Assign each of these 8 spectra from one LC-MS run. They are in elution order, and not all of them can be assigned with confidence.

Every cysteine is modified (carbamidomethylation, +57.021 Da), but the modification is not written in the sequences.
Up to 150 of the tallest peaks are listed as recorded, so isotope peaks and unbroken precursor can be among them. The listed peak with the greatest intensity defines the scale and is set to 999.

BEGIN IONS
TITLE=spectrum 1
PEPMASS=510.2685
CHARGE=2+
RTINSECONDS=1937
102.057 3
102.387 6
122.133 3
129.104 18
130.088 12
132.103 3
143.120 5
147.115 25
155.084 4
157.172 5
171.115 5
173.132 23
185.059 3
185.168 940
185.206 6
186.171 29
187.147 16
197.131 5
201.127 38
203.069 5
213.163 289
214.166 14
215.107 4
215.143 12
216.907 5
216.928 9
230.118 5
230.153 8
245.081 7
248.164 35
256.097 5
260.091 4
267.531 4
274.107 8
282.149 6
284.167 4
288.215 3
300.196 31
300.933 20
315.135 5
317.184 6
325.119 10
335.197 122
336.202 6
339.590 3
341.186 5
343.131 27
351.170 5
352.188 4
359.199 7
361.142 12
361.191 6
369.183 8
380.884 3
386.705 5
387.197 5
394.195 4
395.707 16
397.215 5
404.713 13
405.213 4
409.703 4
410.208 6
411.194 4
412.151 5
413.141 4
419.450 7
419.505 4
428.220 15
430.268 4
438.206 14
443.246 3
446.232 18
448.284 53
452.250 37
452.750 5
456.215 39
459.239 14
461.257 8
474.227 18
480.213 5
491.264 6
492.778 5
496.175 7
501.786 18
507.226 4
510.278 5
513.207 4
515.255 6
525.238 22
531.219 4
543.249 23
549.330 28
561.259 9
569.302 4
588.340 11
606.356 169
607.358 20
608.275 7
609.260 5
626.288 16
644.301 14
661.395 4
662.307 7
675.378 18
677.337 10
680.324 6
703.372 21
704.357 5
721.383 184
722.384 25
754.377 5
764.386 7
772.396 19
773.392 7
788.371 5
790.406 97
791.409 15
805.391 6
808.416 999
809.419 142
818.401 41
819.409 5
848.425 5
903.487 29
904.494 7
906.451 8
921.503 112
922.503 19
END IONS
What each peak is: y1+ +K = 147.115 | y2+ +T = 248.164 | y4+ +GW = 491.264 | y6+ +AD = 677.337 | y7+ +Q = 805.391 | b2+ +IT = 215.143 | y1-H2O+ = 129.104 | y1-NH3+ = 130.088 | y2-H2O+ = 230.153 | y4-NH3+ = 474.227 | y7-NH3+ = 788.371 | y7-H2O++ = 394.195 | b2-H2O+ = 197.131 | b4-NH3+ = 397.215 | a2+ = 187.147
Call: ITQADGWTK
Reliability: very likely, 90%
Alternative assignments: none close
Precursor error: +13.8 ppm; Intensity explained: 4%; Taxon: Brochothrix thermosphacta

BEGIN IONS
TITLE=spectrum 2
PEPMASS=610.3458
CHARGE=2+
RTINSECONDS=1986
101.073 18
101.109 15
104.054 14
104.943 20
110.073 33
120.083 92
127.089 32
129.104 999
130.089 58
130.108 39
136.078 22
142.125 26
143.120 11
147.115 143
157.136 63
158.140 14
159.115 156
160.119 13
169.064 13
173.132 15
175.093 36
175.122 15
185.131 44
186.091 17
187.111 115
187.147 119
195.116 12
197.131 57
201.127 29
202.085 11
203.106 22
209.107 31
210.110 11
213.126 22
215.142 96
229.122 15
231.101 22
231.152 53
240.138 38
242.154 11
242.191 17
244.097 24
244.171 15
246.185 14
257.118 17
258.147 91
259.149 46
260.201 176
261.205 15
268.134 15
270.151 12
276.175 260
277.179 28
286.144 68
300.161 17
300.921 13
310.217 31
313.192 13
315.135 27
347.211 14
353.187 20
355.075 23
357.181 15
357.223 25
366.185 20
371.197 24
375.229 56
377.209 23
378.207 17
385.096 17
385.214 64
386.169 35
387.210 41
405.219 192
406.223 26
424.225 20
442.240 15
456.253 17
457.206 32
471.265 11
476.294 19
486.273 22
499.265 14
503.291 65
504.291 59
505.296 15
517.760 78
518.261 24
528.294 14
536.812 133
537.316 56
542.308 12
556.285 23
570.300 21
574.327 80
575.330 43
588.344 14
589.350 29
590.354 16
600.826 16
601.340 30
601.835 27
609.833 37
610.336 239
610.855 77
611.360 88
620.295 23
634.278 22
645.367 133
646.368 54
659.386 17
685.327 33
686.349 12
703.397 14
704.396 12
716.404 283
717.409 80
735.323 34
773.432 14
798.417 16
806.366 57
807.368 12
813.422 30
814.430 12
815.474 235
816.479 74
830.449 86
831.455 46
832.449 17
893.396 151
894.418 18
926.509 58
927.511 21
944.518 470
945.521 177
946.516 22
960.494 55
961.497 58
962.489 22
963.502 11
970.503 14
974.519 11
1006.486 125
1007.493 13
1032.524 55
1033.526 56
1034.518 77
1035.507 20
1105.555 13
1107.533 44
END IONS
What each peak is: y1+ +K = 147.115 | y2+ +I = 260.201 | y3+ +D = 375.229 | y4+ +Q = 503.291 | y5+ +A = 574.327 | y6+ +A = 645.367 | y7+ +A = 716.404 | y8+ +V = 815.474 | y9+ +E = 944.518 | y10++ +K = 536.812 | b2+ +FK = 276.175 | b3+ +E = 405.219 | b9+ = 960.494 | y1-H2O+ = 129.104 | y1-NH3+ = 130.089 | y2-H2O+ = 242.191 | y3-H2O+ = 357.223 | y9-H2O+ = 926.509 | b3-H2O+ = 387.210 | p-H2O++ = 601.340 | VAA internal = 242.154 | EVA internal = 300.161 | VAAA internal = 313.192 | AQD internal = 315.135 | QDI internal = 357.181 | EVAA internal = 371.197 | Q immonium = 101.073 | K immonium = 101.109 | F immonium = 120.083 | y1-H2O+ isotope = 130.108 | y2+ isotope = 261.205 | b2+ isotope = 277.179 | b3+ isotope = 406.223 | y10++ isotope = 537.316 | y5+ isotope = 575.330 | y6+ isotope = 646.368 | y7+ isotope = 717.409 | y8+ isotope = 816.479 | y9-H2O+ isotope = 927.511 | y9+ isotope = 945.521 | b9+ isotope = 961.497
Call: FKEVAAAQDIK
Reliability: near certain, 99%
Alternative assignments: none close
Precursor error: +13.3 ppm; Intensity explained: 54%

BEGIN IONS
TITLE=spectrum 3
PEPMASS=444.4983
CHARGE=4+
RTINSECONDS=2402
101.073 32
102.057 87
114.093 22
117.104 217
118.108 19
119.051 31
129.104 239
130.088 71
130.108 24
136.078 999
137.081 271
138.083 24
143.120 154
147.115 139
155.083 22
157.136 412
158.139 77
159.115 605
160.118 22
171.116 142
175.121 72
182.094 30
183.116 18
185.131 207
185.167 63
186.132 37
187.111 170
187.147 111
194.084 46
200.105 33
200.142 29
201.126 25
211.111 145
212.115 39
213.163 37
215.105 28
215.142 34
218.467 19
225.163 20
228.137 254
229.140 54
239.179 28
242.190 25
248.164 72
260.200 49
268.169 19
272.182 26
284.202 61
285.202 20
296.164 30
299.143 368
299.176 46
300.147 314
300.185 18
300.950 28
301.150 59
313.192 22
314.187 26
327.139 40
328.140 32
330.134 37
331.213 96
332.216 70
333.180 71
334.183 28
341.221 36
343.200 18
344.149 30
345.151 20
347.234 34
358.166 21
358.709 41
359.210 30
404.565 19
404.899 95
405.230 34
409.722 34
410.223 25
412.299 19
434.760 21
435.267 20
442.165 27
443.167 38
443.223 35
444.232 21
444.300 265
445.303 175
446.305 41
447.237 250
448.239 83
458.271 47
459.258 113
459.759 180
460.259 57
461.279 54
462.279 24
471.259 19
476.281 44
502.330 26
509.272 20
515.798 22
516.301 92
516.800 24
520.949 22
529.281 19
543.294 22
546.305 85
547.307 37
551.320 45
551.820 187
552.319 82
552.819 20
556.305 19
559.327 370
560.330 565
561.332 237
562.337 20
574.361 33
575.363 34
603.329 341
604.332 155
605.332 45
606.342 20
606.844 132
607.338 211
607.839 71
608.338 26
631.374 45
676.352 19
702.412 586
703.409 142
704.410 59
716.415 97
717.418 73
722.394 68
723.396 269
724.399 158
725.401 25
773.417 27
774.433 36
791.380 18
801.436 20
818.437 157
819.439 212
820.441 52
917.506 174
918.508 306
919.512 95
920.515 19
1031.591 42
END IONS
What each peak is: y1+ +K = 147.115 | y2+ +T = 248.164 | y3+ +V = 347.234 | y4+ +E = 476.281 | y14+++ = 520.949 | b2+ +TL = 215.142 | b4+ +KD = 458.271 | y1-H2O+ = 129.104 | y1-NH3+ = 130.088 | a2+ = 187.147 | E immonium = 102.057 | y1-H2O+ isotope = 130.108
Call: TLKDLEGKVDAEEVTK
Reliability: very likely, 90%
Alternative assignments: none close
Precursor error: +15.8 ppm; Intensity explained: 6%; Taxon: Brochothrix thermosphacta
Another precursor seems to contribute: VQAIVDELKGEK/3 at m/z 443.59, with b2+ = 228.137 | b3+ = 299.176 | y3+ = 333.180 | y4+ = 461.279 | y5+ = 574.361 | y6+ = 703.409 | y7+ = 818.437 | y8+ = 917.506

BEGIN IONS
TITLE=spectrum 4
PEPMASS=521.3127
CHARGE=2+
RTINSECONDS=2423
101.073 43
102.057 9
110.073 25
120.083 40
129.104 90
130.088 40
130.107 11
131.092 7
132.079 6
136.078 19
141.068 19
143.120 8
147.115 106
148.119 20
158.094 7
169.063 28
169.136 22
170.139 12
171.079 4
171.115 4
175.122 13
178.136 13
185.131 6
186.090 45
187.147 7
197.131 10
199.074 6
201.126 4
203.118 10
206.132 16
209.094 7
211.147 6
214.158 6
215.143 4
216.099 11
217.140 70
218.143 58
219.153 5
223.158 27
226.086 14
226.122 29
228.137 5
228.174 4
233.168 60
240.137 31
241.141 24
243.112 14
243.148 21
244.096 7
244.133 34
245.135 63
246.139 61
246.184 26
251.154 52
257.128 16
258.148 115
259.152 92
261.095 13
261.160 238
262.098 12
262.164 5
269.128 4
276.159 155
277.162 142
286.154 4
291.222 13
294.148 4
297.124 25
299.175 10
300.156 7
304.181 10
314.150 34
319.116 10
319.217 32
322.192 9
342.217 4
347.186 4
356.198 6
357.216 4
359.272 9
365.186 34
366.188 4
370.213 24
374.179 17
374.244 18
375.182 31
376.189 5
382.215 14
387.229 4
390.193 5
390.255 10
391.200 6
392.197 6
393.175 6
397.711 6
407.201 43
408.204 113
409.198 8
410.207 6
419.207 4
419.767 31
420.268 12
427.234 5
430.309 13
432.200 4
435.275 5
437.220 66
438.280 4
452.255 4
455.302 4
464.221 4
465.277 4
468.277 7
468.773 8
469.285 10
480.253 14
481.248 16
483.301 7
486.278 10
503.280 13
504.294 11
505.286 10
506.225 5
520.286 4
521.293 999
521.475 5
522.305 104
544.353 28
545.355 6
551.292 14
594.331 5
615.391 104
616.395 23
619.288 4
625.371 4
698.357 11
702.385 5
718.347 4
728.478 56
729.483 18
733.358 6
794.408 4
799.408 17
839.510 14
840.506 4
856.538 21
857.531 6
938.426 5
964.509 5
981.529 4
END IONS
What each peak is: y1+ +K = 147.115 | y2+ +V = 246.184 | y3+ +L = 359.272 | y4+ +A = 430.309 | y5+ +N = 544.353 | y6+ +A = 615.391 | y7+ +L = 728.478 | y8+ +Q = 856.538 | b2+ +AN = 186.090 | b3+ +Q = 314.150 | b4+ +L = 427.234 | y1-H2O+ = 129.104 | y1-NH3+ = 130.088 | y2-H2O+ = 228.174 | y8-NH3+ = 839.510 | b2-NH3+ = 169.063 | b3-NH3+ = 297.124 | b4-NH3+ = 410.207 | b5-NH3+ = 481.248 | a2+ = 158.094 | a3+ = 286.154 | ANA internal = 257.128 | LAN internal = 299.175 | NQL internal = 356.198 | LANA internal = 370.213 | Q immonium = 101.073 | y1-H2O+ isotope = 130.107 | y1-NH3+ isotope = 131.092 | y1+ isotope = 148.119 | y5+ isotope = 545.355 | y6+ isotope = 616.395 | y7+ isotope = 729.483 | y8-NH3+ isotope = 840.506
Call: ANQLANALVK
Reliability: toss-up, 50%
Alternative assignments: ANQIANALVK - toss-up, 50%
The sequence fits with Ile and with Leu.
Another precursor seems to contribute: KEVM[Oxidation]DVLNIDSER/3 at m/z 521.94, with y1+ = 175.122 | b2+ = 258.148 | b3+ = 357.216 | y3+ = 391.200 | y4+ = 506.225 | b5+ = 619.288 | y6+ = 733.358

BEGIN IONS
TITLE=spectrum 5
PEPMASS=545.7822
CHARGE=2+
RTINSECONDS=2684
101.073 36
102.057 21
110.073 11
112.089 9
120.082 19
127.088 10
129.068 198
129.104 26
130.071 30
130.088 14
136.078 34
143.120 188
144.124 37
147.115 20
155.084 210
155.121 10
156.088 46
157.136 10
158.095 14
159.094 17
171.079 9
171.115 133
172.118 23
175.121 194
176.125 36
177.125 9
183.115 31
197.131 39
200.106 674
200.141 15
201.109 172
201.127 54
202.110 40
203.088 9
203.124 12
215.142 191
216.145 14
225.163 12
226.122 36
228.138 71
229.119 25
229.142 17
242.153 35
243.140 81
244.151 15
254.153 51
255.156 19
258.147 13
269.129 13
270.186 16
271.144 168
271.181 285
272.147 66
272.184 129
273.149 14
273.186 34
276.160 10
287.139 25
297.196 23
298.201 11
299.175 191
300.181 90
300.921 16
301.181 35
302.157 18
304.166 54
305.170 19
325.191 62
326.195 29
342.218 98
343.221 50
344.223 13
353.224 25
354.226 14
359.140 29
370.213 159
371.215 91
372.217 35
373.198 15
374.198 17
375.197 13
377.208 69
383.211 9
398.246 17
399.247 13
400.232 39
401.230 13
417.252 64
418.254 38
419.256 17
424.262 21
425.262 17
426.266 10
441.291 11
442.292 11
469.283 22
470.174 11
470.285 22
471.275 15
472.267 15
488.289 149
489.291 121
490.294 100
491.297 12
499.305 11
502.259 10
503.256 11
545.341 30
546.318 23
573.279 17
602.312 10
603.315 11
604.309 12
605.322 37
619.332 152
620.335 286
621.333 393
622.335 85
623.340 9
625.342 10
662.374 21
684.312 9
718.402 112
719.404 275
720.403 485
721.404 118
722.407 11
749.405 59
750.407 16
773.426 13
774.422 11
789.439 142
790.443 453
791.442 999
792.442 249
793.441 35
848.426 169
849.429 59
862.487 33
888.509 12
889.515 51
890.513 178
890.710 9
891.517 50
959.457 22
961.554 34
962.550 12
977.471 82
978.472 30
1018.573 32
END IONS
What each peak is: y1+ +K = 147.115 | y2+ +E = 276.160 | y3+ +T = 377.208 | y5+ +DI = 605.322 | y7+ +GW = 848.426 | y8+ +E = 977.471 | b2+ +IE = 243.140 | y1-H2O+ = 129.104 | y1-NH3+ = 130.088 | y2-H2O+ = 258.147 | y8-H2O+ = 959.457 | a2+ = 215.142 | E immonium = 102.057 | W immonium = 159.094 | a2+ isotope = 216.145 | y7+ isotope = 849.429 | y8+ isotope = 978.472
Call: IEGWDITEK
Reliability: very likely, 90%
Alternative assignments: none close
Precursor error: +14.3 ppm; Intensity explained: 8%
Another precursor seems to contribute: AGAVAVMALER/2 at m/z 544.31, with b2+ = 129.068 | y1+ = 175.121 | b3+ = 200.106 | b4+ = 299.175 | y2+ = 304.166 | b5+ = 370.213 | y3+ = 417.252 | b6+ = 469.283 | y4+ = 488.289 | y5+ = 619.332 | y6+ = 718.402 | y7+ = 789.439 | y8+ = 888.509

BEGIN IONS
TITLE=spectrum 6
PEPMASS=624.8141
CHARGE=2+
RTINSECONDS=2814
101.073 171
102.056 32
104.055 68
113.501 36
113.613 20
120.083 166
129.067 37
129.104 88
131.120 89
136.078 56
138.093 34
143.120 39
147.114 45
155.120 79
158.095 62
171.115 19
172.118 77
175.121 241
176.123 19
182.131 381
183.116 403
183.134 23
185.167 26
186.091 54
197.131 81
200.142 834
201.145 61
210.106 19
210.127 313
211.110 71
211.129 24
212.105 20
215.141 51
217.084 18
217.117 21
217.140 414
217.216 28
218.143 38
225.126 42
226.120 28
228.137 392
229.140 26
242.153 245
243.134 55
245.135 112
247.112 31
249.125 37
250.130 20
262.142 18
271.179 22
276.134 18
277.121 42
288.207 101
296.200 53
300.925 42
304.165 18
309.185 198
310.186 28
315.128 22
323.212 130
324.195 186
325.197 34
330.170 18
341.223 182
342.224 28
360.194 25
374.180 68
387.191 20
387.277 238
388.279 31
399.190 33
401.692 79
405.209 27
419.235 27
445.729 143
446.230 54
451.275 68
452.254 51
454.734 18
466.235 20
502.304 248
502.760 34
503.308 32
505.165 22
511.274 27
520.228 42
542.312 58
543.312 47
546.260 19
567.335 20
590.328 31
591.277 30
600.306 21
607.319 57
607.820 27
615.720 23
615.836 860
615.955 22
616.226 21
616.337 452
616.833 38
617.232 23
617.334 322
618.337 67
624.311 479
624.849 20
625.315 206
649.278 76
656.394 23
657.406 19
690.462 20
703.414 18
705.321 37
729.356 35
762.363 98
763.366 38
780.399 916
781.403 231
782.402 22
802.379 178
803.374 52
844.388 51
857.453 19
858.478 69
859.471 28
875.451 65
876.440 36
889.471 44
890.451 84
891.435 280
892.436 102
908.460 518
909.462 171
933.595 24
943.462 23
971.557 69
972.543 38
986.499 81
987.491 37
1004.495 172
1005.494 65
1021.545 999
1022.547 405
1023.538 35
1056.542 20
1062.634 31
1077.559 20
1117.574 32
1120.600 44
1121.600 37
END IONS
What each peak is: y1+ +K = 147.114 | y3+ +EE = 405.209 | y4+ +D = 520.228 | y5+ +E = 649.278 | y6+ +I = 762.363 | y7+ +L = 875.451 | y8+ +E = 1004.495 | y9+ +I = 1117.574 | b2+ +MI = 245.135 | b3+ +E = 374.180 | y1-H2O+ = 129.104 | y3-H2O+ = 387.191 | a2+ = 217.140 | E immonium = 102.056 | M immonium = 104.055 | a2+ isotope = 218.143 | y6+ isotope = 763.366 | y8+ isotope = 1005.494
Call: MIELIEDEEK
Reliability: very likely, 90%
Alternative assignments: none close
Precursor error: +14.5 ppm; Intensity explained: 9%; Taxon: Brochothrix thermosphacta

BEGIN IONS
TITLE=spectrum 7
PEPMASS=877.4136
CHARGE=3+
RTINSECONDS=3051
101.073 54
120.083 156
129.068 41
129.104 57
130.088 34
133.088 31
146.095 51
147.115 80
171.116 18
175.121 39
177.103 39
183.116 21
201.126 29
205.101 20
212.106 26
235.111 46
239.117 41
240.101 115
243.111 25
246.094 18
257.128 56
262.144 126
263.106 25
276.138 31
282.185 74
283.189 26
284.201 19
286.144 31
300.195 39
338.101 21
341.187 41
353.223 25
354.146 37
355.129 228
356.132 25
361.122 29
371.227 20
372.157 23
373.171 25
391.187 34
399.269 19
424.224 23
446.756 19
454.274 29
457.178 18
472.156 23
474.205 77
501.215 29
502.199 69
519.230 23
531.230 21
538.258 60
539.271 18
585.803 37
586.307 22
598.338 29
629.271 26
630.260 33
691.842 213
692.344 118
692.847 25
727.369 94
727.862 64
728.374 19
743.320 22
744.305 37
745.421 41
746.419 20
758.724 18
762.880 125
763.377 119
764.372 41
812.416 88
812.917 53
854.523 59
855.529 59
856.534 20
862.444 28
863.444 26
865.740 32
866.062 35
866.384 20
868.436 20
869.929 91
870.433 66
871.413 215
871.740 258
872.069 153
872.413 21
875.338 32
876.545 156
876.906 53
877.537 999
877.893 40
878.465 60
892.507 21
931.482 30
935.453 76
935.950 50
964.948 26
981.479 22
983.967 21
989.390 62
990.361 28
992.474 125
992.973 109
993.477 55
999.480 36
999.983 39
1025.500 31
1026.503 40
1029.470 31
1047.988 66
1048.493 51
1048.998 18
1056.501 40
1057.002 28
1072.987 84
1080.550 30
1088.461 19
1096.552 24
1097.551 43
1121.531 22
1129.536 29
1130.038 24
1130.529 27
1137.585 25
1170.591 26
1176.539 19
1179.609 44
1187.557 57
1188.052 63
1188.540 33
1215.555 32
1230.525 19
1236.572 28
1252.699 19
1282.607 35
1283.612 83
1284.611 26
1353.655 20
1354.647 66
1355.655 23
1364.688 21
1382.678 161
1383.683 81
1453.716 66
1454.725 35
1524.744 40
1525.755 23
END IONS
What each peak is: y1+ +K = 147.115 | y2+ +D = 262.144 | y3+ +E = 391.187 | y4+ +F = 538.258 | y7+ +RVV = 892.507 | y7++ = 446.756 | y9+ +YD = 1170.591 | y9++ = 585.803 | y11+ +PD = 1382.678 | y11++ = 691.842 | y12+ +A = 1453.716 | y12++ = 727.369 | y13+ +A = 1524.744 | y13++ = 762.880 | y14++ +V = 812.416 | y15++ +D = 869.929 | y16++ +M = 935.453 | y17++ +N = 992.474 | y18++ +Q = 1056.501 | y20++ +DF = 1187.557 | b2+ +QQ = 257.128 | b3+ +D = 372.157 | b4+ +F = 519.230 | y1-H2O+ = 129.104 | y1-NH3+ = 130.088 | y17-NH3++ = 983.967 | y18-NH3++ = 1047.988 | y19-NH3++ = 1121.531 | b2-H2O+ = 239.117 | b2-NH3+ = 240.101 | b3-H2O+ = 354.146 | b3-NH3+ = 355.129 | b4-H2O+ = 501.215 | b4-NH3+ = 502.199 | b5-H2O+ = 629.271 | b5-NH3+ = 630.260 | b6-H2O+ = 743.320 | b6-NH3+ = 744.305 | b8-H2O+ = 989.390 | b9-H2O+ = 1088.461 | a1+ = 101.073 | p-H2O+++ = 871.413 | VA internal = 171.116 | DF-CO internal = 235.111 | QN internal = 243.111 | NM internal = 246.094 | DF internal = 263.106 | FQ internal = 276.138 | DVA internal = 286.144 | NMD internal = 361.122 | F immonium = 120.083 | b3-NH3+ isotope = 356.132 | y9++ isotope = 586.307 | y11++ isotope = 692.344 | y11++ 2nd isotope = 692.847 | y13++ isotope = 763.377 | y14++ isotope = 812.917 | y15++ isotope = 870.433 | p-H2O+++ isotope = 871.740 | p-H2O+++ 2nd isotope = 872.069 | y16++ isotope = 935.950 | y17++ isotope = 992.973 | y17++ 2nd isotope = 993.477 | y18-NH3++ isotope = 1048.493 | y18-NH3++ 2nd isotope = 1048.998 | y18++ isotope = 1057.002 | y20++ isotope = 1188.052 | y11+ isotope = 1383.683 | y12+ isotope = 1454.725 | y13+ isotope = 1525.755
Call: QQDFQNMDVAAPDYDRVVFEDK
Reliability: near certain, 99%
Alternative assignments: none close
Precursor error: +16.5 ppm; Intensity explained: 55%; Taxon: Brochothrix thermosphacta
Another precursor seems to contribute: VTVVAGEAYVGEDSSIR/2 at m/z 876.46, with y1+ = 175.121 | b2+ = 201.126 | b3+ = 300.195 | b4+ = 399.269 | y8+ = 862.444 | y9+ = 1025.500 | y12+ = 1282.607 | y13+ = 1353.655

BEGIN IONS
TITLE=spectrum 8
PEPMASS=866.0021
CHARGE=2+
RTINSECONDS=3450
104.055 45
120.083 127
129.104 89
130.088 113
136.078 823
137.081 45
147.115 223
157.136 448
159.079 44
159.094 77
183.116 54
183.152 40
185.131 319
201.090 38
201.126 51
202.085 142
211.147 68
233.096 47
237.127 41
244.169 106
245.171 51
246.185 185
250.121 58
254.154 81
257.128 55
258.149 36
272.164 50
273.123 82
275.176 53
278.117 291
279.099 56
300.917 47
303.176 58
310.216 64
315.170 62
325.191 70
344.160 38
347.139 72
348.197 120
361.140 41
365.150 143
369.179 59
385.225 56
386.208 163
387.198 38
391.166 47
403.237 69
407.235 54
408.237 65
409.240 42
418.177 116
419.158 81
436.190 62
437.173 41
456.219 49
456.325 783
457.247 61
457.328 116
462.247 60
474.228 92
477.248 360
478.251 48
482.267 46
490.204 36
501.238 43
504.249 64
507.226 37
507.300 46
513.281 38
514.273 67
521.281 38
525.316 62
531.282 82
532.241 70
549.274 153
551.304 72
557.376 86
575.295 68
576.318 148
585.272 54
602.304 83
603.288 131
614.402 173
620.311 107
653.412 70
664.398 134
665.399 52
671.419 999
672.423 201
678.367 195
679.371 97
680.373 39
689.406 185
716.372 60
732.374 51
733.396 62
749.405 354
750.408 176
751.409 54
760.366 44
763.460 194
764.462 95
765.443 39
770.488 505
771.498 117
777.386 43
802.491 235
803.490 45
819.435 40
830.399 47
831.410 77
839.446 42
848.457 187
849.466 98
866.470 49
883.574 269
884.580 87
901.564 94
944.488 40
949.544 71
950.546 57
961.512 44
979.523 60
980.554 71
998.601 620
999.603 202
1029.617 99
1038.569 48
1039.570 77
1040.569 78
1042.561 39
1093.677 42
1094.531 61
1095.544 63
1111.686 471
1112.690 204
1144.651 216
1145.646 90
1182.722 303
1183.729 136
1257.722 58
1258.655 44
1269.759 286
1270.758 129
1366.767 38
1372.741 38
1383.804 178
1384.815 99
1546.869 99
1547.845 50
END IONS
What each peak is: y1+ +K = 147.115 | y2+ +V = 246.185 | y4+ +PI = 456.325 | y5+ +T = 557.376 | y7+ +GG = 671.419 | y8+ +V = 770.488 | y9+ +L = 883.574 | y10+ +D = 998.601 | y11+ +L = 1111.686 | y12+ +A = 1182.722 | y13+ +S = 1269.759 | y14+ +N = 1383.804 | y15+ +Y = 1546.869 | b2+ +AI = 185.131 | b3+ +Y = 348.197 | b5+ +NS = 549.274 | b6+ +A = 620.311 | b7+ +L = 733.396 | b9+ +DL = 961.512 | b14+ = 1372.741 | y1-H2O+ = 129.104 | y1-NH3+ = 130.088 | y7-H2O+ = 653.412 | y11-H2O+ = 1093.677 | y14-NH3+ = 1366.767 | b6-H2O+ = 602.304 | b6-NH3+ = 603.288 | b7-NH3+ = 716.372 | b9-NH3+ = 944.488 | b13-NH3+ = 1258.655 | a2+ = 157.136 | a5+ = 521.281 | SA internal = 159.079 | PI-CO internal = 183.152 | PI internal = 211.147 | YN-CO internal = 250.121 | SAL-H2O internal = 254.154 | SAL internal = 272.164 | NSA internal = 273.123 | YN internal = 278.117 | PIV internal = 310.216 | YNS-H2O internal = 347.139 | YNS internal = 365.150 | NSAL internal = 386.208 | YNSA internal = 436.190 | Y immonium = 136.078 | Y immonium isotope = 137.081 | y4+ isotope = 457.328 | y7+ isotope = 672.423 | y8+ isotope = 771.498 | y9+ isotope = 884.580 | y10+ isotope = 999.603 | y11+ isotope = 1112.690 | y12+ isotope = 1183.729 | y13+ isotope = 1270.758 | y14+ isotope = 1384.815
Call: AIYNSALDLVGGTPIVK
Reliability: near certain, 99%
Alternative assignments: none close
Precursor error: +16.3 ppm; Intensity explained: 58%; Taxon: Brochothrix thermosphacta
Another precursor seems to contribute: SNLVHLVWNDGTYDMVAFQQQK/3 at m/z 865.10, with b2+ = 202.085 | y2+ = 275.176 | b3+ = 315.170 | y3+ = 403.237 | b5+ = 551.304 | y5+ = 678.367 | y6+ = 749.405 | b7+ = 763.460 | b8+ = 949.544 | y8+ = 979.523

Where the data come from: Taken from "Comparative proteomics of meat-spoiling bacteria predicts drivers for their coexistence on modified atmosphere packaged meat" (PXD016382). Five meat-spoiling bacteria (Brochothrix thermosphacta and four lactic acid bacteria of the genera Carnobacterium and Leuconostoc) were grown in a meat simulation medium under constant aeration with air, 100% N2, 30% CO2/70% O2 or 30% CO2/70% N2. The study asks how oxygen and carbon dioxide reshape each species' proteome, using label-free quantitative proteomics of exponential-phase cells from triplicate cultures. Experimental condition: material: bacterial cells; medium: meat simulation medium; time: exponential growth phase. Digestion was done with trypsin. Setup: Q Exactive HF-X, HCD.